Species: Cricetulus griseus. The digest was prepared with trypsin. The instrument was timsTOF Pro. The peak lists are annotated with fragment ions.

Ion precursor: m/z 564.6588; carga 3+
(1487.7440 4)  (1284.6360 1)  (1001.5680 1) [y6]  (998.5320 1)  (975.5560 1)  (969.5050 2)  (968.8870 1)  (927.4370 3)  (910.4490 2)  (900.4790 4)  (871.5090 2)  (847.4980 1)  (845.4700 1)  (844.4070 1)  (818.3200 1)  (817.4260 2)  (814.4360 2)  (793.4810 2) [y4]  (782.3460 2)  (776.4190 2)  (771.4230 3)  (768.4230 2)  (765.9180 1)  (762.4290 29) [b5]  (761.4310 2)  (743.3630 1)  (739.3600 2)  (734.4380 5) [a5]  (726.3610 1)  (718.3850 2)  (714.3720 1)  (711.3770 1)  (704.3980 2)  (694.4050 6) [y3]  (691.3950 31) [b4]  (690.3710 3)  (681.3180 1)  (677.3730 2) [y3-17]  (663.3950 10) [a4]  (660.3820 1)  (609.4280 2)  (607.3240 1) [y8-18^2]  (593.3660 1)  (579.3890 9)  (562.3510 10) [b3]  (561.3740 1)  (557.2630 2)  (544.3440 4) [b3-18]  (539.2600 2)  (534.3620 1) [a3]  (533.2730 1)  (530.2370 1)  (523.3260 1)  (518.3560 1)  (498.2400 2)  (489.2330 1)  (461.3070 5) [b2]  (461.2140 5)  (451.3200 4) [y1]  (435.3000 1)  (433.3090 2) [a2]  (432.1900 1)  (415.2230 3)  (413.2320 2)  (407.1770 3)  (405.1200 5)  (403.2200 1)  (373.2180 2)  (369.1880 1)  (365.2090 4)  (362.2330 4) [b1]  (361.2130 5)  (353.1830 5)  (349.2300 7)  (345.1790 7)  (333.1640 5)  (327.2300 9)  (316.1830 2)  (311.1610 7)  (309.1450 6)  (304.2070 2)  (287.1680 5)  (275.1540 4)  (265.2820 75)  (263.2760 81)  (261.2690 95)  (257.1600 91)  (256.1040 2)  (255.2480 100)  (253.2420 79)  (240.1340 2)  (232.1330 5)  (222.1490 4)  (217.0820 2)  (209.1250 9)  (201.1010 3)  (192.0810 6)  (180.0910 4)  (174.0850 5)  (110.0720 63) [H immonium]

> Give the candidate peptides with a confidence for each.
(+304.21)-GVTEAHVDQK(+304.21) [very strong, 99%]

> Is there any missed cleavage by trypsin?
Count: 0.

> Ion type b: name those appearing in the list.
b1, b2, b3, b4 and b5.

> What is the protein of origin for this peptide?
Glutamine amidotransferase like class 1 domain containing 3A (Gatd3, A0A8C2MM68), residues 222 to 231.

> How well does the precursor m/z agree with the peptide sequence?
We calculate m/z 564.6573, so the error is +2.7 ppm.